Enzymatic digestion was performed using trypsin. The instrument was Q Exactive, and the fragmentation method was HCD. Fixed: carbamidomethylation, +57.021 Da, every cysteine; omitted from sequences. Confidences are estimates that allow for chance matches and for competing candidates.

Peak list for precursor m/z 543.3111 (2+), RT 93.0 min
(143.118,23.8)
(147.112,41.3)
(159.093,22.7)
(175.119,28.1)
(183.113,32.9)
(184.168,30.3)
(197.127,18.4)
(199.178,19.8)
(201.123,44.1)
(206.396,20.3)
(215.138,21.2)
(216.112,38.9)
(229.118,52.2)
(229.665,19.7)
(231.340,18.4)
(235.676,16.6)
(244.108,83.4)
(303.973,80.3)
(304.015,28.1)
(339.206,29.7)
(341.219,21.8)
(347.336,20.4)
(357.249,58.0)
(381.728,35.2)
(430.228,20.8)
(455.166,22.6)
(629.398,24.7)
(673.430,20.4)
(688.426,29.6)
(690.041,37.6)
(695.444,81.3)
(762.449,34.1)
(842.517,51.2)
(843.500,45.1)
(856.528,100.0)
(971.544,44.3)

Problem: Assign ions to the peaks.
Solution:
147.11: y1
357.25: y3
695.44: y6
842.52: y7
244.11: b2
216.11: a2
159.09: immonium W

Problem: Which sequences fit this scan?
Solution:
#1 GWFPIQPLK, near certain

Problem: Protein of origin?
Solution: Galactosidase beta 1 like (GLB1L, E1BCP9), residues 519 to 527.